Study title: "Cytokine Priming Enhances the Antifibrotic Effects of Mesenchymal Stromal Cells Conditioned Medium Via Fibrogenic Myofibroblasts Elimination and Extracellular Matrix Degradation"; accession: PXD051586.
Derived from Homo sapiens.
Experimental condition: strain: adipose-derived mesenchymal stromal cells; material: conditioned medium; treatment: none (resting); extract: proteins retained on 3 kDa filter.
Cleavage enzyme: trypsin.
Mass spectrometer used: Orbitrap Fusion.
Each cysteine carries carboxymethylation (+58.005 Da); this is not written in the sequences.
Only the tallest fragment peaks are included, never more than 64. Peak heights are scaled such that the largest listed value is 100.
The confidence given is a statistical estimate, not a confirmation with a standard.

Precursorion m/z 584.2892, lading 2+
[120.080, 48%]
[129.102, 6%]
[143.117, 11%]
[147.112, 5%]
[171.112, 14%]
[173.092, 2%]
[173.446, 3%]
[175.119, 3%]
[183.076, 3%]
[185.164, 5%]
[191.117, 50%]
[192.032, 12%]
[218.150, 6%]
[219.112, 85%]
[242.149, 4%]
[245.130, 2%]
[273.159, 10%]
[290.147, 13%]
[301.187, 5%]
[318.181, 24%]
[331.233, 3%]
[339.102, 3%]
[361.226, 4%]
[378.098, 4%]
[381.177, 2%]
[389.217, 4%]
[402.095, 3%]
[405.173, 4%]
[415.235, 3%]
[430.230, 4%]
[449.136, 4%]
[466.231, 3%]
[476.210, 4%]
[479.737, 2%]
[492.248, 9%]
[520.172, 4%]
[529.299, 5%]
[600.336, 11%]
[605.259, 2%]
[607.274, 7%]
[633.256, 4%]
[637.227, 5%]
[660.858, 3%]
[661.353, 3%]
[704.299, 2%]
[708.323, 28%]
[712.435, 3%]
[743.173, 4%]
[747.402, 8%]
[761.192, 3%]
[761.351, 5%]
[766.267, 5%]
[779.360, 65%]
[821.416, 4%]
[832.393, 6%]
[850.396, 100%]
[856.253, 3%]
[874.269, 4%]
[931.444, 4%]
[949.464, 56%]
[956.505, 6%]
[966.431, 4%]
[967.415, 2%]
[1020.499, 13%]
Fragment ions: 147.112 is y1 +K | 218.150 is y2 +A | 331.233 is y3 +I | 492.248 is y4 +C | 607.274 is y5 +D | 708.323 is y6 +T | 779.360 is y7 +A | 850.396 is y8 +A | 949.464 is y9 +V | 1020.499 is y10 +A | 219.112 is b2 +FA | 318.181 is b3 +V | 389.217 is b4 +A | 129.102 is y1-H2O | 761.351 is y7-H2O | 381.177 is y7-H2O^2+ | 832.393 is y8-H2O | 466.231 is y9-H2O^2+ | 191.117 is a2 | 143.117 is int AV-CO | 171.112 is int AV | 173.092 is int AT | 242.149 is int AVA | 378.098 is int TDC | 449.136 is int ATDC | 120.080 is imm F
Hits:
- FAVAATDCIAK (99%)
Chemical formula: C51H82N12O17S
Theoretical neutral mass: 1166.5642 Da
Precursor error: -0.3 ppm
Bonds covered: 10 of 10
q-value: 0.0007
Species: Bos taurus
Peptide ends: one end was not made by the enzyme
Stretches of unproven order: none